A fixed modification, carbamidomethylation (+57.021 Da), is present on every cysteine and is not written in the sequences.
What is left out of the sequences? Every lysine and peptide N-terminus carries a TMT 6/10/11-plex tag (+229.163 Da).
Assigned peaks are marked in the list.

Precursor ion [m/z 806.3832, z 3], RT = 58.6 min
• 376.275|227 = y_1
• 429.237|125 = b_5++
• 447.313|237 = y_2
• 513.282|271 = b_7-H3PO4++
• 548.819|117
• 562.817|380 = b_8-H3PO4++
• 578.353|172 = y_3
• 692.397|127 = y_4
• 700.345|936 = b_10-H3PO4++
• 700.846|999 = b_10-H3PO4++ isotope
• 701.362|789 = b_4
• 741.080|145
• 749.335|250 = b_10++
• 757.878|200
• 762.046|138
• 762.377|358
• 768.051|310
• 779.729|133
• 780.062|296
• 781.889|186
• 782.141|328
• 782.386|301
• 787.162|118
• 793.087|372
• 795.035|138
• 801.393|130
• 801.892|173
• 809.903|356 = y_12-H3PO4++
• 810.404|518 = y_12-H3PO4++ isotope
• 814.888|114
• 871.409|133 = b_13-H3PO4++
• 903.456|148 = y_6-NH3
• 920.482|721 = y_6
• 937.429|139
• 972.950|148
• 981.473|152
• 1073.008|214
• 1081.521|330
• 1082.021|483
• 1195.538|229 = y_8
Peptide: ELNDRVS[+79.9663]VCDNNNMAK
Reliability: 0.99
Formula: C89[13C]8H164N27[15N]2O36PS2
Theoretical neutral mass: 2416.1282 Da
Cleavages seen: 8 of 15
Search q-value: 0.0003
Taxon: Plasmodium falciparum
Stretches of unproven order: E1-D4, V6-V8, C9-D10

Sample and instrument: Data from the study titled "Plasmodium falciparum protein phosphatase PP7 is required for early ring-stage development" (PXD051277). The specimen is from Plasmodium falciparum 3D7. The sample: strain: 3D7 DiCre PP7-HA:loxP; material: schizonts (saponin-lysed parasite pellet); medium: RPMI 1640 with Albumax II in human erythrocytes; extract: SMOAC phosphopeptide enrichment, basic reversed-phase fractionation; tmt channels: vehicle (DMSO) vs rapamycin-induced PP7 disruption, 5 each; fraction: fraction 4. Proteolytic enzyme: trypsin. Mass spectrometer Orbitrap Eclipse, fragmentation CID.